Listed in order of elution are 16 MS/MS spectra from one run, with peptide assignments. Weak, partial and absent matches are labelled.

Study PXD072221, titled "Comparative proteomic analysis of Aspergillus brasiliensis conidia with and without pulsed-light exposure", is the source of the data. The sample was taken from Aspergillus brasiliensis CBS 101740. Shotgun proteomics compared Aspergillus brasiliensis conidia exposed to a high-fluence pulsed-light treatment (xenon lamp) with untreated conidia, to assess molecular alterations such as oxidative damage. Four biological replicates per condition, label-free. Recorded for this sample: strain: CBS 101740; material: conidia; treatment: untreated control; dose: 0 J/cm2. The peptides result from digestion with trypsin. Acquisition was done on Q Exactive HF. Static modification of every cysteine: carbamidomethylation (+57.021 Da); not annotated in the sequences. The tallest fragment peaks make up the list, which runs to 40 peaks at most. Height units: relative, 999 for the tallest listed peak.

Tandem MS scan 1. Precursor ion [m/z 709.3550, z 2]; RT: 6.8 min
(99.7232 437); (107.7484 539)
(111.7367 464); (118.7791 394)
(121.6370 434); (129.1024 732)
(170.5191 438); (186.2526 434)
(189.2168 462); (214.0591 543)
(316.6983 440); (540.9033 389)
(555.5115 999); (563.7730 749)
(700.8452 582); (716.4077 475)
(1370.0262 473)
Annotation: no assignments
Assignment: no peptide assigned
Measured neutral mass: 1416.695 Da

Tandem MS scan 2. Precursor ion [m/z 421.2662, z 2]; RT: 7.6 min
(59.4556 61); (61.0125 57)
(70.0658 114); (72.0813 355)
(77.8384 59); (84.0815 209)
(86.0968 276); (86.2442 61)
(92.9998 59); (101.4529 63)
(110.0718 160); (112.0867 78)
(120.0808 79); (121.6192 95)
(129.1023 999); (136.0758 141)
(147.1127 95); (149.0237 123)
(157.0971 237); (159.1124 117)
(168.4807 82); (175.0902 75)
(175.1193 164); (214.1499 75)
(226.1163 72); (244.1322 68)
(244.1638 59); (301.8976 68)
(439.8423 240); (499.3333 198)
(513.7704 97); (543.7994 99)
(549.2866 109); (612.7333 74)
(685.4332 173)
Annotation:
y(1) 147.1127
y(2) 244.1638
y(4) 499.3333
y(6) 685.4332
b(2) 157.0971
b(3) 244.1322
b(3)-18 226.1163
a(2) 129.1023
imm(P) 70.0658
imm(V) 72.0813
imm(K-17) 84.0815
imm(R-17) 112.0867
Assignment: GVSVVRPK, probability 0.80
Measured neutral mass: 840.518 Da

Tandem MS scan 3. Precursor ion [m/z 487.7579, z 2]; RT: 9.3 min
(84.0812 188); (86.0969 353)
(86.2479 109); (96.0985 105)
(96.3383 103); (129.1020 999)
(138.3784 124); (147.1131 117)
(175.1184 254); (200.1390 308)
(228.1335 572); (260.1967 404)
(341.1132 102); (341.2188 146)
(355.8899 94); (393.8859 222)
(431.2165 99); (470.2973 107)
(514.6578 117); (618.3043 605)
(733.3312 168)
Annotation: no assignments
Assignment: unknown
Measured neutral mass: 973.501 Da

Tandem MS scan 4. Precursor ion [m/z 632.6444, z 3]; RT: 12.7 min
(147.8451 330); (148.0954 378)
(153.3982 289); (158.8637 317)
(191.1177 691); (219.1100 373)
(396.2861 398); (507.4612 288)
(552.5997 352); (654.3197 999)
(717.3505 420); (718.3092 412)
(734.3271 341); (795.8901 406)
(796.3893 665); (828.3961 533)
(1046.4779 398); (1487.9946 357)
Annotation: no assignments
Assignment: not identified
Measured neutral mass: 1894.911 Da

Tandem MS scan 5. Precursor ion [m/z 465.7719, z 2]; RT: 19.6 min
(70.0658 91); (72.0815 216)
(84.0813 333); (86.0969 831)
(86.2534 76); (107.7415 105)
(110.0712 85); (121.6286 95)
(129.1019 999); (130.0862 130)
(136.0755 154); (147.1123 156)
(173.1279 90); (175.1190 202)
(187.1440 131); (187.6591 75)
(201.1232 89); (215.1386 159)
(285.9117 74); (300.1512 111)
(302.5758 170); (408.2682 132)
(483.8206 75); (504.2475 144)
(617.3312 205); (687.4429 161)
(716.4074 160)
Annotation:
y(1) 175.1190
y(4) 504.2475
y(5) 617.3312
y(6) 716.4074
b(2) 215.1386
a(2) 187.1440
imm(V) 72.0815
imm(L/I) 86.0969
Assignment: LTVINNTR, probability 0.80
Measured neutral mass: 929.529 Da

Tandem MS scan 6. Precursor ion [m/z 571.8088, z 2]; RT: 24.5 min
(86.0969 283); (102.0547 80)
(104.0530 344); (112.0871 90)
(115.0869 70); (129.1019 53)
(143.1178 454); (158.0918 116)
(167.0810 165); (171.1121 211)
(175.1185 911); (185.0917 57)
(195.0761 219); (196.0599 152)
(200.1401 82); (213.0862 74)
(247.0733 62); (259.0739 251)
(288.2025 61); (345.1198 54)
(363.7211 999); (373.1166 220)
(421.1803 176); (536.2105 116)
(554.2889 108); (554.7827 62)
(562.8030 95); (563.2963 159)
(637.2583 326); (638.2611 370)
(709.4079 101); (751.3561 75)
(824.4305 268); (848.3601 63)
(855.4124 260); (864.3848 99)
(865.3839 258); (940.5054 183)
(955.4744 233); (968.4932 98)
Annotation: no assignments
Assignment: unassigned
Measured neutral mass: 1141.603 Da

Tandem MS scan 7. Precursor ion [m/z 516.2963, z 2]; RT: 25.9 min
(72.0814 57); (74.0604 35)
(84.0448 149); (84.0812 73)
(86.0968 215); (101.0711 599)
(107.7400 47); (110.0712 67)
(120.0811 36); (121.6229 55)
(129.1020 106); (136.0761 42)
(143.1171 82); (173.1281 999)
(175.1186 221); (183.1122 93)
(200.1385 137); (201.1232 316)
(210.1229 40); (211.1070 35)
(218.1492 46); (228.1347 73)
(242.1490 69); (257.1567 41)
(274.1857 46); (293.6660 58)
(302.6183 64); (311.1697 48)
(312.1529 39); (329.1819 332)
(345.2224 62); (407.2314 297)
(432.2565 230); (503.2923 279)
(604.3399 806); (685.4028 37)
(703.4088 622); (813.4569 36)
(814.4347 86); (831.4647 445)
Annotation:
y(1) 175.1186
y(5) 503.2923
y(7) 703.4088
y(8) 831.4647
b(2) 201.1232
b(3) 329.1819
y(7)-18 685.4028
y(8)-18 813.4569
y(8)-17 814.4347
y(8)-18^2 407.2314
b(2)-18 183.1122
b(3)-18 311.1697
b(3)-17 312.1529
a(2) 173.1281
internal-QI 242.1490
imm(V) 72.0814
imm(T) 74.0604
imm(Q-17) 84.0448
imm(L/I) 86.0968
imm(Q) 101.0711
Assignment: VTQISLSAGR, probability 0.80
Measured neutral mass: 1030.578 Da

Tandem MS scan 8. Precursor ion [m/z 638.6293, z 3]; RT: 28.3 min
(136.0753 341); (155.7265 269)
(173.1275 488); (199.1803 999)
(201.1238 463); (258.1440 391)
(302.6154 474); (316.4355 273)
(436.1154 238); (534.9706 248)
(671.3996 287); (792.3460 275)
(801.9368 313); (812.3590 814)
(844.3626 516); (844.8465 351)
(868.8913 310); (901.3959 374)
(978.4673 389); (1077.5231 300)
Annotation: no assignments
Assignment: no peptide assigned
Measured neutral mass: 1912.866 Da

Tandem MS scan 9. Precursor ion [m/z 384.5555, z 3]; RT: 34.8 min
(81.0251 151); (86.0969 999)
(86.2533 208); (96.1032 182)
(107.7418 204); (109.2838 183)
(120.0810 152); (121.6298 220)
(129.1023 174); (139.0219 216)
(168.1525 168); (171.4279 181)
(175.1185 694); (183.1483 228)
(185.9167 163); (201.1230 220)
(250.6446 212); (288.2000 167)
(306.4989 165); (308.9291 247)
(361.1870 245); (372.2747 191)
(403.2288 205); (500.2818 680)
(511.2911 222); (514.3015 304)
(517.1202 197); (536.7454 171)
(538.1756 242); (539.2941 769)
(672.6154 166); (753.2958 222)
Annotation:
y(1) 175.1185
y(3) 403.2288
y(4) 500.2818
y(4)^2 250.6446
b(5) 539.2941
imm(L/I) 86.0969
Assignment: RLPDGIPLDR, probability 0.90
Measured neutral mass: 1150.645 Da

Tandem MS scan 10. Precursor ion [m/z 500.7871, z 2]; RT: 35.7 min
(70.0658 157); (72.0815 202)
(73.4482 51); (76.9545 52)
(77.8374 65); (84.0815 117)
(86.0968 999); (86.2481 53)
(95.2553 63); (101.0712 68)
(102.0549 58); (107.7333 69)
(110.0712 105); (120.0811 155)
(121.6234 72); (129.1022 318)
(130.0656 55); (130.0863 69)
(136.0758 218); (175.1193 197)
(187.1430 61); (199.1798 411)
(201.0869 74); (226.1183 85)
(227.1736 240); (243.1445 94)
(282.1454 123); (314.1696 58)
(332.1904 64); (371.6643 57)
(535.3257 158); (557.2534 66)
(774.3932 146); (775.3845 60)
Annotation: no assignments
Assignment: unassigned
Measured neutral mass: 999.560 Da

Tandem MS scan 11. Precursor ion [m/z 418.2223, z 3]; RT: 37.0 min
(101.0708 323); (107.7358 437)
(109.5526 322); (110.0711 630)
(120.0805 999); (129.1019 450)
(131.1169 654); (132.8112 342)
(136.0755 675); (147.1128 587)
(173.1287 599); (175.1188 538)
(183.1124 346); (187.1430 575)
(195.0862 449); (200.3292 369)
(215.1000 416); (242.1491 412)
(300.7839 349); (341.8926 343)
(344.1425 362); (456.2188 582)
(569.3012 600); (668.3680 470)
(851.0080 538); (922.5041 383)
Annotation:
y(1) 147.1128
y(4) 456.2188
y(5) 569.3012
y(6) 668.3680
b(2) 242.1491
y(1)-18 129.1019
internal-VDE 344.1425
imm(Q) 101.0708
imm(H) 110.0711
Assignment: LQVDEVLDGHK, probability 0.95
Measured neutral mass: 1251.645 Da

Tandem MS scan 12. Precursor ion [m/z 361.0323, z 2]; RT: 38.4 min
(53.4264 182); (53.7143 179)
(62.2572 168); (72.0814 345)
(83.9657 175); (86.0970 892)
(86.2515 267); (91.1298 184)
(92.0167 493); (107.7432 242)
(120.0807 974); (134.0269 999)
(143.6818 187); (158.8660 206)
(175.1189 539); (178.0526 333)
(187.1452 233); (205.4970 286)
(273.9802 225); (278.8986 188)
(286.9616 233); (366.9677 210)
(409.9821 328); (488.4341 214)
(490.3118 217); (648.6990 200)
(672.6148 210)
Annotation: no assignments
Assignment: no reliable match
Measured neutral mass: 720.050 Da

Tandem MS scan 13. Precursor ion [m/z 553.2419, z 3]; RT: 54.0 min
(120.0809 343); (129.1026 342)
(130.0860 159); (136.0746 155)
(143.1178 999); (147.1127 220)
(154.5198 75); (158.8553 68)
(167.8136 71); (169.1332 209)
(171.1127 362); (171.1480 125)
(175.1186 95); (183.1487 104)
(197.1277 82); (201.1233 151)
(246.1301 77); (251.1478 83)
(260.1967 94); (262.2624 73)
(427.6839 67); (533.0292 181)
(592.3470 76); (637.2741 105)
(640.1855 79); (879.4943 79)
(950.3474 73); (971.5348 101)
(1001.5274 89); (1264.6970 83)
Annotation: no assignments
Assignment: unidentified
Measured neutral mass: 1656.704 Da

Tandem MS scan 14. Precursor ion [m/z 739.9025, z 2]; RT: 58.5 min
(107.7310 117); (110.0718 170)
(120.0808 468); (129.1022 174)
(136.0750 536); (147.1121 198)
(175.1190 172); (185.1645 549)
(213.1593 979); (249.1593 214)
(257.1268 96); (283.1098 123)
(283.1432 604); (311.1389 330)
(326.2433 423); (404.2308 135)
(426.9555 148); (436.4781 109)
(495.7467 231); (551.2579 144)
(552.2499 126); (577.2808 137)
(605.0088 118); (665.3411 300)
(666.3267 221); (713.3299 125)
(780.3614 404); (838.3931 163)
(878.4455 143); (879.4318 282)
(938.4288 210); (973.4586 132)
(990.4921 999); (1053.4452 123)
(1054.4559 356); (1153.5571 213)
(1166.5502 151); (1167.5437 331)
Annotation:
y(1) 147.1121
y(7) 780.3614
y(9) 990.4921
y(9)^2 495.7467
y(10) 1153.5571
y(10)^2 577.2808
b(2) 213.1593
b(3) 326.2433
y(1)-18 129.1022
y(9)-17 973.4586
a(2) 185.1645
imm(Y) 136.0750
Assignment: VILYPLNTESAMK, probability 0.70
Measured neutral mass: 1477.790 Da

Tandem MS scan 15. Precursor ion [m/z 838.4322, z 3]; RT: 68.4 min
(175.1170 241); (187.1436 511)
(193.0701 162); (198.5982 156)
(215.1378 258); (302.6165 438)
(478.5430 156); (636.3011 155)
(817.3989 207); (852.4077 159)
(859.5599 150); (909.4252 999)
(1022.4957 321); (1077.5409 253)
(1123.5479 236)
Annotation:
y(1) 175.1170
y(8) 852.4077
y(9) 909.4252
y(10) 1022.4957
y(11) 1123.5479
b(2) 215.1378
a(2) 187.1436
Assignment: TIYVKPDDIVM(+15.99)VTLGSTTSATER, probability 0.90
Measured neutral mass: 2512.275 Da

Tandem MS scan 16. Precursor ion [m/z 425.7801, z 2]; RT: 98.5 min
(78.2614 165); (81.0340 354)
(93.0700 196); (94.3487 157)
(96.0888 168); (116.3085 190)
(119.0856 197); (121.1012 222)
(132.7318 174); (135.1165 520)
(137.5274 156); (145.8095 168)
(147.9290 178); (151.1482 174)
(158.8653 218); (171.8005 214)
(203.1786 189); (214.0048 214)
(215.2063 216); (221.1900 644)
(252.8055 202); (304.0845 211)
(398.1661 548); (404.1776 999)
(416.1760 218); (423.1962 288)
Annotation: no assignments
Assignment: unidentified
Measured neutral mass: 849.546 Da